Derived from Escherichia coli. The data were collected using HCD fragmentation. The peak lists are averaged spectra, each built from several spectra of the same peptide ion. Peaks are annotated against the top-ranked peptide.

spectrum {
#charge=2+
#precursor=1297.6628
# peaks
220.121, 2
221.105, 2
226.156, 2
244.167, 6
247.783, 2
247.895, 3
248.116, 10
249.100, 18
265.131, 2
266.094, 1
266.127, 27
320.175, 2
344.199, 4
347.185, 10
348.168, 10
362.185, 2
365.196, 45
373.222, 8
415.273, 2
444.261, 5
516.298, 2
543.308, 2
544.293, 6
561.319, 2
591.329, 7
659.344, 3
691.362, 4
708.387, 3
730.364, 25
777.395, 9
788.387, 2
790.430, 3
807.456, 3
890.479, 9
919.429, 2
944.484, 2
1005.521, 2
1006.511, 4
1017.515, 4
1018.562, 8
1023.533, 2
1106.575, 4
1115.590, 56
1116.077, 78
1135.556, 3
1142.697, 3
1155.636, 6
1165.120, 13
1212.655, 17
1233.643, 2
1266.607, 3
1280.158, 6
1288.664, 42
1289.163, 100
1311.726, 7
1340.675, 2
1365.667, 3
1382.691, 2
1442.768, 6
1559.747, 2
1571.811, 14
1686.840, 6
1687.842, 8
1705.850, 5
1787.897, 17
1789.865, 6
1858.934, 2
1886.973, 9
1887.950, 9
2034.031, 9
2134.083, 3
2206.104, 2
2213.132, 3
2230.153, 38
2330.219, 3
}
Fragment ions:
373.222,y3
444.261,y4
591.329,y5
777.395,y7
890.479,y8
1155.636,y10
1212.655,y11
1311.726,y12
1442.768,y13
1571.811,y14
1686.840,y15
1787.897,y16
2034.031,y18
1017.515,y18++
2230.153,y20
1165.120,y21++
1233.643,y22++
266.127,b2
365.196,b3
561.319,b5
708.387,b6
807.456,b7
1023.533,b9
1382.691,b12
2213.132,y20-NH3
1106.575,y20-H2O++
248.116,b2-H2O
249.100,b2-NH3
347.185,b3-H2O
348.168,b3-NH3
543.308,b5-H2O
544.293,b5-NH3
691.362,b6-NH3
790.430,b7-NH3
1005.521,b9-H2O
1006.511,b9-NH3
1135.556,b10-NH3
1365.667,b12-NH3
1559.747,b14-NH3
1687.842,b15-NH3
1288.664,parent-H2O++
1289.163,parent-NH3++
344.199,PVF internal
659.344,PVFVTD internal
Best match: QHVPVFVTDEMVGHKLGEFAPTR (almost certain)
Modified residues: none
Explained intensity: 66%
Protein match: Small ribosomal subunit protein uS19 (rpsS, P0A7U3)
Residues: 56-78
Order not shown by the fragments: P4-V5, H14-K15, G17-E18, P21-R23